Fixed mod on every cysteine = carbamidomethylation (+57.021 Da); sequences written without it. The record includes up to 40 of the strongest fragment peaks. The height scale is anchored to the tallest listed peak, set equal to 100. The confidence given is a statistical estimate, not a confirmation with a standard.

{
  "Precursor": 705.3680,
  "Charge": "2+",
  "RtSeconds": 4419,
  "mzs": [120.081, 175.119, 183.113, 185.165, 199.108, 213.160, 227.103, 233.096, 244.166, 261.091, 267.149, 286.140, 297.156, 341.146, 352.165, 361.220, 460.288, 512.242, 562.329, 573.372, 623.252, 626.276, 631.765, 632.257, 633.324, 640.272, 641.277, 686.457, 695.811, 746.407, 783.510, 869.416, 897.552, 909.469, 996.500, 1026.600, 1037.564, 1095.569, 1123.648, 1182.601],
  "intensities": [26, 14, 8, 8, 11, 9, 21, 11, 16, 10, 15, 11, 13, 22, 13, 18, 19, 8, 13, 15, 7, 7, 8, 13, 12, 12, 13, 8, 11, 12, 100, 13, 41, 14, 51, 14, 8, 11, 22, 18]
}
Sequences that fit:
* AGVSVSYLSEIER | near certain
Elemental formula: C61H100N16O22 | Calculated mass: 1408.7198 Da | Mass error: +1.2 ppm | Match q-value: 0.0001 | Precursor neutral mass: 1408.721 Da
Annotation: 175.12 y1 | 633.32 y5 | 746.41 y6 | 909.47 y7 | 996.50 y8 | 1095.57 y9 | 1182.60 y10 | 297.16 b4-H2O

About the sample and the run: In terms of species, the sample is from Moorella thermoacetica ATCC 39073. The sample: strain: ATCC 39073. Protein digestion was performed with trypsin. MS/MS on Orbitrap Fusion Lumos, fragmentation by HCD.